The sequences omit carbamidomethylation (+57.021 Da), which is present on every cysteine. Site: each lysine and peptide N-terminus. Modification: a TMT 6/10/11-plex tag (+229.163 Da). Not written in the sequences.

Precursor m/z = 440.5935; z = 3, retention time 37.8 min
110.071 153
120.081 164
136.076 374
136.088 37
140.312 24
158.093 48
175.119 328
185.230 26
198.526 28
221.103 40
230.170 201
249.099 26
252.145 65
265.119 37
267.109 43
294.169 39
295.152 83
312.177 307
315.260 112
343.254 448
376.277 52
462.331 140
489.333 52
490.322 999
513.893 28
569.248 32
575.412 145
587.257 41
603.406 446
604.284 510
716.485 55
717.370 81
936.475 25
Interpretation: LFLIYEHR
Confidence: 99%
Modified residues: only the fixed ones
Chemical formula: C61[13C]4H99N14[15N]O14
Precursor error: -1.0 ppm
Explained intensity: 91%
Protein match: Heparin cofactor 2 (SERPIND1, P05546)
Location: 476-483
Species: Homo sapiens
Precursor neutral mass: 1318.759 Da
Order taken from the database: Y5-E6
Peaks accounted for: 110.071 immonium H, 120.081 immonium F, 136.076 immonium Y, 158.093 y1-NH3, 175.119 y1, 230.170 intact tag, 249.099 int(EH-H2O), 267.109 int(EH), 294.169 y2-H2O, 295.152 y2-NH3, 312.177 y2, 315.260 a1, 343.254 b1, 462.331 a2, 490.322 b2, 575.412 a3, 587.257 y4-NH3, 603.406 b3, 604.284 y4, 716.485 b4, 717.370 y5

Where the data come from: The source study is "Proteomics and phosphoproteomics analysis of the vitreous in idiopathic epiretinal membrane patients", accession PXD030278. Sample source (organism): Homo sapiens. The study characterizes the vitreous proteome and phosphoproteome of patients with idiopathic epiretinal membrane, compared with patients with idiopathic macular hole as controls, to find fibrosis-related biomarkers and therapeutic targets. Samples were TMT-labelled and pooled, with parallel reaction monitoring used for verification. Vitreous lysed with protease and phosphatase inhibitors, acetone-precipitated, trypsin-digested, TMT-labelled, high-pH RP fractionated into 9 fractions, IMAC phosphopeptide enrichment; nanoLC-MS/MS on Orbitrap Exploris 480 with FAIMS, DDA HCD. Experimental condition: material: vitreous humor. Enzymatic digestion was performed using trypsin. Instrument: Orbitrap Exploris 480 (fragmentation by HCD).